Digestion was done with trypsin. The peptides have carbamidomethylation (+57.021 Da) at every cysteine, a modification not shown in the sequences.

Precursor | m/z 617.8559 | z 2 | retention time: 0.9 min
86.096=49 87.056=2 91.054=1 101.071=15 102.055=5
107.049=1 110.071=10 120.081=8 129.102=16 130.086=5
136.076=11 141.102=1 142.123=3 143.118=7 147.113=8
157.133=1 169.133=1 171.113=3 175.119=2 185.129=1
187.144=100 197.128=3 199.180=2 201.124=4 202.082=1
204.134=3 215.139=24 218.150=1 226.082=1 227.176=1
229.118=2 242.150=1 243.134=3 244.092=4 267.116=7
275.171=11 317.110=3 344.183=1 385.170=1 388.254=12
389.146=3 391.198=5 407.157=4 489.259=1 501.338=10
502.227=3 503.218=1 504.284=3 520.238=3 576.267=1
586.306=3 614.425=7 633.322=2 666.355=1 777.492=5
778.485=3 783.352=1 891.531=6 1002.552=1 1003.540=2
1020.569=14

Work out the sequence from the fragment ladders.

Precursor at m/z 617.8559 and 2+, hence neutral mass 1233.697 Da.

y ladder, starting at 19.018 for water plus a proton, read from the C-terminus:
y1 147.113: +128.095 = K
y2 218.150: +71.037 = A
y3 275.171: +57.021 = G
y4 388.254: +113.083 = L/I
y5 501.338: +113.084 = L/I
y6 614.425: +113.087 = L/I
y7 777.492: +163.067 = Y
y8 891.531: +114.039 = N
y9 1020.569: +129.038 = E
Step from the final y ion to the whole peptide (MH+): 214.14 = a gap that fits L/I + T (order open)

b series (read from the N-terminus; start 1.007, a proton):
b2 215.139: +214.132 = a gap that fits L/I + T (order open)
b3 344.183: +129.044 = E

Partial sequence: {214.132}ENYLLLGAK. Any L could be I.

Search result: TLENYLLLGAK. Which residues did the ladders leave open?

- TL: calculated 214.132, observed 214.132
Calculated mass 1233.697 Da; observed 1233.697 Da.

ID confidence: secure, 99%
Assignments: 86.10 [immonium L/I]; 87.06 [immonium N]; 102.06 [immonium E]; 129.10 [y1-H2O]; 130.09 [y1-NH3]; 136.08 [immonium Y]; 143.12 [int LG-CO]; 147.11 [y1]; 171.11 [int LG]; 187.14 [a2]; 197.13 [b2-H2O]; 199.18 [int LL-CO]; 201.12 [y2-NH3]; 215.14 [b2]; 218.15 [y2]; 226.08 [int EN-H2O]; 227.18 [int LL]; 242.15 [int LGA]; 243.13 [int LE]; 244.09 [int EN]; 275.17 [y3]; 344.18 [b3]; 388.25 [y4]; 389.15 [int ENY-H2O]; 391.20 [int NYL]; 407.16 [int ENY]; 501.34 [y5]; 504.28 [int NYLL]; 520.24 [int LENY]; 614.43 [y6]; 777.49 [y7]; 891.53 [y8]; 1002.55 [y9-H2O]; 1003.54 [y9-NH3]; 1020.57 [y9]